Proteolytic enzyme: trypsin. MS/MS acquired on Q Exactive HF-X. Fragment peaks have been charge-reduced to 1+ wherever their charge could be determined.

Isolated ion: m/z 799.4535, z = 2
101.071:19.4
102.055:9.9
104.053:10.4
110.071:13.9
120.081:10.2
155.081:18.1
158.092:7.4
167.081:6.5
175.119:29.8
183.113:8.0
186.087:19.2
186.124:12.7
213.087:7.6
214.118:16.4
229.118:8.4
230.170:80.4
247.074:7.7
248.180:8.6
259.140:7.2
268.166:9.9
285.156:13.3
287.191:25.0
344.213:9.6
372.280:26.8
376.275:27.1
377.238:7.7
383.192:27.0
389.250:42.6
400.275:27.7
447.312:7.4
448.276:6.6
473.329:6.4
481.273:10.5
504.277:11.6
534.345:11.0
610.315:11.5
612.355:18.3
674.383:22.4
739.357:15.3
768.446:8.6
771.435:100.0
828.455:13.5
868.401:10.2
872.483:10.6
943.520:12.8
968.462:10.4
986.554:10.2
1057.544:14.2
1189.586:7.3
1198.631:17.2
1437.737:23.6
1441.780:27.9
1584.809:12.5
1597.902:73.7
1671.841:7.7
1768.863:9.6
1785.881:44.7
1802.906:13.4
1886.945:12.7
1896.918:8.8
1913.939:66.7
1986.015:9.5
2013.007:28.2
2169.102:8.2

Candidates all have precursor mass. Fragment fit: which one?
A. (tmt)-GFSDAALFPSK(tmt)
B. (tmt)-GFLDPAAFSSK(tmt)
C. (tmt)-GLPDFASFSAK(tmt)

It's C: (tmt)-GLPDFASFSAK(tmt).

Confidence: 99%
Ions assigned: {"intact tag": 230.170, "precursor": 1597.902, "b2": 400.275, "y1": 376.275, "a2": 372.280, "b1": 287.191, "b4": 612.355, "y9": 1198.631, "y3": 534.345, "y7": 986.554, "Imm-F": 120.081, "y5": 768.446, "y2": 447.312}